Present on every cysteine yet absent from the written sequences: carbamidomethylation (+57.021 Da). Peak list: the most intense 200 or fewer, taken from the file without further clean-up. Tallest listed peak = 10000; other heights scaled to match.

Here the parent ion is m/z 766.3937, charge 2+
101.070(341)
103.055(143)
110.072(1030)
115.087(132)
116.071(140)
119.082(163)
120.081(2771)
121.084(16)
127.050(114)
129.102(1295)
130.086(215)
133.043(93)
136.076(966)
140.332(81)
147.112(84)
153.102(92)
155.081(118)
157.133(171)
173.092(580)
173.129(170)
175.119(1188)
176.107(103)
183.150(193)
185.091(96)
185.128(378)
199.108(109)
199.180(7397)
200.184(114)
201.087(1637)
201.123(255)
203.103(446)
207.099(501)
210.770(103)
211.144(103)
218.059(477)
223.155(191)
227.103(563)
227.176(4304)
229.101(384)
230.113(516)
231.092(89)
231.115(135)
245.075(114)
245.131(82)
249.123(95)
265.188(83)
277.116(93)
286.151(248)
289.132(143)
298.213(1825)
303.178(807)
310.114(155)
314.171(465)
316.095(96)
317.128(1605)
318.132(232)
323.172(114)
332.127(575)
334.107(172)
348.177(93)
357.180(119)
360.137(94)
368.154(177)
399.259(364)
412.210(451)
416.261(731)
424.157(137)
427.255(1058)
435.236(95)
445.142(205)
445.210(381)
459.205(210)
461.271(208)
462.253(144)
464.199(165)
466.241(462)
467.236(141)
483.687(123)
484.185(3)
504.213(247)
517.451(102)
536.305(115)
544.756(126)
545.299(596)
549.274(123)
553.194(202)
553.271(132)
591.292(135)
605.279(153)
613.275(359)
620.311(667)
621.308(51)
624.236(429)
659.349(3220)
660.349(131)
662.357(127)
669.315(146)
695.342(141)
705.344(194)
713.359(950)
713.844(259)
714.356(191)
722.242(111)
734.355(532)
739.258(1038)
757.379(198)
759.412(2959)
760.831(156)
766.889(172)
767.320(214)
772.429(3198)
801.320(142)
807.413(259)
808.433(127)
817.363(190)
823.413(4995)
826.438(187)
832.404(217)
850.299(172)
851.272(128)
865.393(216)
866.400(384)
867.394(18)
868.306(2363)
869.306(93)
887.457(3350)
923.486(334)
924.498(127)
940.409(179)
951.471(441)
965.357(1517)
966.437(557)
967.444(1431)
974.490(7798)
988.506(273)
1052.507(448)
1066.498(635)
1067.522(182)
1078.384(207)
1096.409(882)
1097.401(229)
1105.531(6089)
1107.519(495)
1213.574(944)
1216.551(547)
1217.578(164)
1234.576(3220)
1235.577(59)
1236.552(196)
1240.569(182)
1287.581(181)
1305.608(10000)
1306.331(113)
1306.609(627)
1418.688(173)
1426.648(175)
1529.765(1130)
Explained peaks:
175.119	y1 +R
303.178	y2 +Q
416.261	y3 +L
545.299	y4 +E
659.349	y5 +N
772.429	y6 +I
887.457	y7 +D
974.490	y8 +S
1105.531	y9 +M
553.271	y9++
1234.576	y10 +E
1305.608	y11 +A
1418.688	y12 +I
227.176	b2 +LI
298.213	b3 +A
427.255	b4 +E
286.151	y2-NH3
544.756	y9-NH3++
1216.551	y10-H2O
199.180	a2
399.259	a4
757.379	parent-H2O++
157.133	int(IA-CO)
173.092	int(AE-CO)
185.128	int(IA)
201.087	int(AE)
314.171	int(IAE)
316.095	int(MSD-H2O)
332.127	int(AEM)
334.107	int(MSD)
445.210	int(IAEM)
101.070	imm Q
200.184	a2 M+1
660.349	y5 M+1
1235.577	y10 M+1
1306.609	y11 M+1
Possible peptides:
#1 LIAEMSDINELQR (0.99)
Mods: none
Molecular formula: C64H110N18O23S
Monoisotopic mass: 1530.7712 Da
Mass error: +1.1 ppm
Backbone bonds with an ion: 12 of 12
Neutral mass: 1530.773 Da

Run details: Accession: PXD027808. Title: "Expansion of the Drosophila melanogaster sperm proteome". Source organism: Drosophila melanogaster. Proteolytic enzyme: trypsin. Analysis was carried out on Q Exactive.